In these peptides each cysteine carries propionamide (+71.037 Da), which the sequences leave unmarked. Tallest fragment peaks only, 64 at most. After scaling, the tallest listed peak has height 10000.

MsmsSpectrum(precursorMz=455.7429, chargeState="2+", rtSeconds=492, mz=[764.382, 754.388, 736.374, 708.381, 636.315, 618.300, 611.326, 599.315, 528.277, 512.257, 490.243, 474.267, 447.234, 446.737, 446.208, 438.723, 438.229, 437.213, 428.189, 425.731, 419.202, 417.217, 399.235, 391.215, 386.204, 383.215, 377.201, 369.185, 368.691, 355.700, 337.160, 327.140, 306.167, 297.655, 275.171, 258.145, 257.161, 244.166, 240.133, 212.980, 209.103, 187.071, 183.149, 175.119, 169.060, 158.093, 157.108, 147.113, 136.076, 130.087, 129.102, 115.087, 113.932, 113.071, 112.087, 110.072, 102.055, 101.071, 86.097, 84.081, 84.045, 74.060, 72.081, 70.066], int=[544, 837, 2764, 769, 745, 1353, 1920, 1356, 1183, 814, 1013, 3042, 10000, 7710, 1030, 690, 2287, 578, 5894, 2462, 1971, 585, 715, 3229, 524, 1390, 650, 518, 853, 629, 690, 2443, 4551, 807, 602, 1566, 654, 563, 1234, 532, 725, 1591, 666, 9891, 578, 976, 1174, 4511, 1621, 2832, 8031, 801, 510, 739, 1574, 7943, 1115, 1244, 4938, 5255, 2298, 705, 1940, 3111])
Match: EGIHAQQK
Match probability: 90%
Modified residues: none
Monoisotopic mass: 909.4668 Da
Mass error: +4.8 ppm
Share of listed intensity explained: 50%
Residues whose order the peaks leave open: E1-G2, A5-Q6
Ion assignments: y1-H2O+ at 129.102 | Imm-H at 110.072 | prec-H2O++ at 446.737 | Imm-K-NH3 at 84.081 | Imm-L/I at 86.097 | y5++ at 306.167 | y1+ at 147.113 | y4+ at 474.267 | y1-NH3+ at 130.087 | Imm-E-H2O at 84.045 | b4-H2O+ at 419.202 | y5+ at 611.326 | b2+ at 187.071 | y2-NH3+ at 258.145 | b6-H2O+ at 618.300 | Imm-Q at 101.071 | a1+ at 102.055 | b5-H2O+ at 490.243 | y5-NH3++ at 297.655 | b6+ at 636.315 | internal HA at 209.103 | internal HAQ at 337.160 | y2-H2O+ at 257.161 | y2+ at 275.171 | b2-H2O+ at 169.060 | b4+ at 437.213 | y3-NH3+ at 386.204
Apparently also in the isolation window: RLEEAHR (2+, m/z 455.75): y1+ at 175.119 | y3+ at 383.215 | b3+ at 399.235 | y4+ at 512.257 | b4+ at 528.277 | b5+ at 599.315 | b6+ at 736.374 | y6+ at 754.388

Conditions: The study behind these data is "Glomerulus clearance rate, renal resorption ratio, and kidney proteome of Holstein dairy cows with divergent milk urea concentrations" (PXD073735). Organism: Bos taurus. The sample: strain: German Holstein; material: kidney cortex and medulla; medium: total mixed ration, 15% crude protein. Cleavage enzyme: trypsin. Acquisition instrument: Q Exactive HF.